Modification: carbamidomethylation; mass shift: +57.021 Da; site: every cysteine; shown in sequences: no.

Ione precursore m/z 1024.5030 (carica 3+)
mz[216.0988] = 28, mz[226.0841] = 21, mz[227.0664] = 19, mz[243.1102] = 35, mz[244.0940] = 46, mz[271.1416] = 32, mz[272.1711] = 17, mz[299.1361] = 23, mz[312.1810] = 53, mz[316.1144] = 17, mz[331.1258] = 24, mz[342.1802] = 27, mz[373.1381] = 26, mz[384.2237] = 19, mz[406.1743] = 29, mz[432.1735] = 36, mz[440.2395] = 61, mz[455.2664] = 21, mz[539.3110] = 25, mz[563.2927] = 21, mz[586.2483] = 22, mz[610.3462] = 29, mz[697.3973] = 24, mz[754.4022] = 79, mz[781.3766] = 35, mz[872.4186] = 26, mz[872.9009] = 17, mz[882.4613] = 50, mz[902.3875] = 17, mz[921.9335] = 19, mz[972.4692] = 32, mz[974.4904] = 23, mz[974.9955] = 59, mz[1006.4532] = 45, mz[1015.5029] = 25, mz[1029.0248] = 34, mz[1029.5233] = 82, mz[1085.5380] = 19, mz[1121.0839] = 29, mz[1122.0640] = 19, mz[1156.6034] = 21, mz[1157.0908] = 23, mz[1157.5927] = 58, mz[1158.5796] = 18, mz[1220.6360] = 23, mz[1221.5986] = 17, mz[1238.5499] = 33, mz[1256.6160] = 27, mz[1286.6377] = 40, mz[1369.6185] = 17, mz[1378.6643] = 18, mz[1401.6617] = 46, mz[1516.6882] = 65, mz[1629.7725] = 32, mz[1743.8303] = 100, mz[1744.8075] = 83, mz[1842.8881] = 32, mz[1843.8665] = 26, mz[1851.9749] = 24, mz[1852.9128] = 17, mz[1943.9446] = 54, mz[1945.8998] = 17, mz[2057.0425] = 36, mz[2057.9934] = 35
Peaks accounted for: 216.0988 is internal SQ, 244.0940 is internal QD, 271.1416 is internal AGAA, 299.1361 is b3-H2O, 312.1810 is y2, 316.1144 is internal DEA, 331.1258 is internal SQD, 373.1381 is internal QDE, 432.1735 is b4, 440.2395 is y3, 539.3110 is y4, 610.3462 is y5, 754.4022 is y7, 872.4186 is y15++, 882.4613 is y8, 902.3875 is b10, 921.9335 is y16++, 972.4692 is y17++, 1029.0248 is y18++, 1029.5233 is y9, 1085.5380 is y19++, 1121.0839 is y20++, 1156.6034 is y21++, 1157.5927 is y10, 1220.6360 is y23++, 1286.6377 is y11, 1401.6617 is y12, 1516.6882 is y13, 1629.7725 is y14, 1743.8303 is y15, 1842.8881 is y16, 1943.9446 is y17, 2057.0425 is y18
First choice: TSQDEAGAAAILTVNLDDEQFQGSAVQHR, 0.99
Molecular formula: C128H203N39O49; Explained intensity: 61%; Bond coverage: 21 of 28; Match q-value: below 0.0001; Measured neutral mass: 3070.487 Da; Residues the ladder does not order: T1-D4, E5-A6, G7-A8, G23-S24, H28-R29

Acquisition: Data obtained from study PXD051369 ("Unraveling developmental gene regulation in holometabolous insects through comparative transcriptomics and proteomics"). The sample material stems from Bombyx mori. Sample details: material: whole animal; time: egg, freshly laid (white); stage: egg. The protease here was trypsin. Measured on Orbitrap Exploris 480 (HCD).